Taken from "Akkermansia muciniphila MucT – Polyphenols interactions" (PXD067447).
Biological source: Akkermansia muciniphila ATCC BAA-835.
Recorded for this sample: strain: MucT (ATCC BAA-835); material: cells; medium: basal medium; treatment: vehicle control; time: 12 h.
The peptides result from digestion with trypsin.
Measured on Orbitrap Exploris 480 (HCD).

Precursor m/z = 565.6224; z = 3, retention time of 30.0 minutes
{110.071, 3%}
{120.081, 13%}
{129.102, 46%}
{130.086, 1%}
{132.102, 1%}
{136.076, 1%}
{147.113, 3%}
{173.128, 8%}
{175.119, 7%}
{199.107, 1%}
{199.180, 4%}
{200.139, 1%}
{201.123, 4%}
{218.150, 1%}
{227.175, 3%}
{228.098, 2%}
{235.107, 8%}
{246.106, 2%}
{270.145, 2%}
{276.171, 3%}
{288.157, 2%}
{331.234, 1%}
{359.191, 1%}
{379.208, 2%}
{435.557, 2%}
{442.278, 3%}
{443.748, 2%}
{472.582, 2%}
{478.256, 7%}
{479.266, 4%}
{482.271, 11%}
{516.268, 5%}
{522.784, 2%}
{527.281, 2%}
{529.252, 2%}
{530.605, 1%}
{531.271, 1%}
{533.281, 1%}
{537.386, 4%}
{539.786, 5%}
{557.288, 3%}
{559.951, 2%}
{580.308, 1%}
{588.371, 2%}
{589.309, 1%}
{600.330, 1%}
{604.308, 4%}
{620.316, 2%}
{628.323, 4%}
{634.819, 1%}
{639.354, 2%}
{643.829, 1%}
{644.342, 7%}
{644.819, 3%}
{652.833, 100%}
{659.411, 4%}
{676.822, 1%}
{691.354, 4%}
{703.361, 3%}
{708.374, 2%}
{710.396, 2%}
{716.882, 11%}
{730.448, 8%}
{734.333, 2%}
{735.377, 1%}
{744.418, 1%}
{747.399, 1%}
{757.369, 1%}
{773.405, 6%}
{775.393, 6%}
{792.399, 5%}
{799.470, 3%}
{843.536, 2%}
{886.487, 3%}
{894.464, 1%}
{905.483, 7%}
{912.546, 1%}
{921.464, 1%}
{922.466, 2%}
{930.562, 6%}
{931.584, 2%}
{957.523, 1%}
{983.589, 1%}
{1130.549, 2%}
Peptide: DFKPEDVQRYLER, confident
Elemental formula: C75H115N21O24 | Monoisotopic mass: 1693.8424 Da | Bond coverage: 8 of 12 | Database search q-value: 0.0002 | Protein: Nitroreductase (Amuc_1440, B2UKY9) | Position in protein: 89-101 | Observed mass: 1693.845 Da | Order not shown by the fragments: V7-R9, Y10-E12
Peak labels:
mz,ion
120.081,Imm-F
136.076,Imm-Y
175.119,y(1)
235.107,a(2)
276.171,internal-FK
435.557,y(10) 3+
478.256,y(11) 3+
482.271,y(7) 2+
527.281,y(12) 3+
531.271,y(8)-NH3 2+
539.786,y(8) 2+
559.951,p-NH3 3+
580.308,y(4)
604.308,y(9) 2+
643.829,y(10)-H2O 2+
652.833,y(10) 2+
708.374,y(11)-NH3 2+
716.882,y(11) 2+
Apparently also in the isolation window: SLSIAAASVLAK (2+, m/z 565.84): y(1) 147.113, b(2) 201.123, y(2) 218.150, b(3) 288.157, y(3) 331.234, y(6) 588.371, y(7) 659.411, y(8) 730.448, y(10) 930.562